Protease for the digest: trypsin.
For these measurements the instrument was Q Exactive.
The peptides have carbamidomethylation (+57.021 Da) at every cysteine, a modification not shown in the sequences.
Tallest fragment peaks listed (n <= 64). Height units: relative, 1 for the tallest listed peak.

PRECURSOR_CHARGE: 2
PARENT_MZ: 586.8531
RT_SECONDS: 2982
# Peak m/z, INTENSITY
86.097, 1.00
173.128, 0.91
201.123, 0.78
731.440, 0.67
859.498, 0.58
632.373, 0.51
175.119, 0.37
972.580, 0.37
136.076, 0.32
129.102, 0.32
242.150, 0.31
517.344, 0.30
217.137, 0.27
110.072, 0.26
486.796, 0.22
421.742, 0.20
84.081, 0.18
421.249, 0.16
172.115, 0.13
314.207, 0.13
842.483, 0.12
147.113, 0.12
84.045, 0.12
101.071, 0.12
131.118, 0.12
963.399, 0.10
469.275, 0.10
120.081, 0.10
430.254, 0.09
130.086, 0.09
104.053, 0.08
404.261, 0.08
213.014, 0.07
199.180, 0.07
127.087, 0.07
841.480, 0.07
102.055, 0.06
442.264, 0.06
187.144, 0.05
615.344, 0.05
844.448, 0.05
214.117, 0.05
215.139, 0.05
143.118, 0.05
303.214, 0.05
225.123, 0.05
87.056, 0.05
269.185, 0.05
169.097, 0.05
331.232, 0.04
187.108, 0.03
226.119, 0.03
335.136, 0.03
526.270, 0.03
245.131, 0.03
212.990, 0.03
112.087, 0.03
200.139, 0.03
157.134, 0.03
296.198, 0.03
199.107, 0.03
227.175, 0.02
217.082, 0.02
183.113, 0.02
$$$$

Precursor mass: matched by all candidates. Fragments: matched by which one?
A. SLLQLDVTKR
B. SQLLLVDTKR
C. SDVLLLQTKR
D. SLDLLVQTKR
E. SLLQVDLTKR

E, SLLQVDLTKR. Matches (b and y ions) = 11 for A, 5 for B, 3 for C, 6 for D and 13 for E.

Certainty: 0.99
Interpreted peaks: imm(L/I) at 86.097, a_2 at 173.128, b_2 at 201.123, y_6 at 731.440, y_7 at 859.498, y_5 at 632.373, y_1 at 175.119, y_8 at 972.580, internal-LQ at 242.150, y_4 at 517.344, y_8(2+) at 486.796, y_7-NH3(2+) at 421.742, imm(K-NH3) at 84.081, y_7-H2O(2+) at 421.249, b_3 at 314.207, y_7-NH3 at 842.483, imm(Q-NH3) at 84.045, imm(Q) at 101.071, y_7(2+) at 430.254, y_3 at 404.261, internal-LL-CO at 199.180, y_7-H2O at 841.480, b_4 at 442.264, internal-LT-CO at 187.144, y_5-NH3 at 615.344, internal-LT at 215.139, y_2 at 303.214, imm(R-NH3) at 112.087, b_3-H2O at 296.198, internal-LL at 227.175, b_2-H2O at 183.113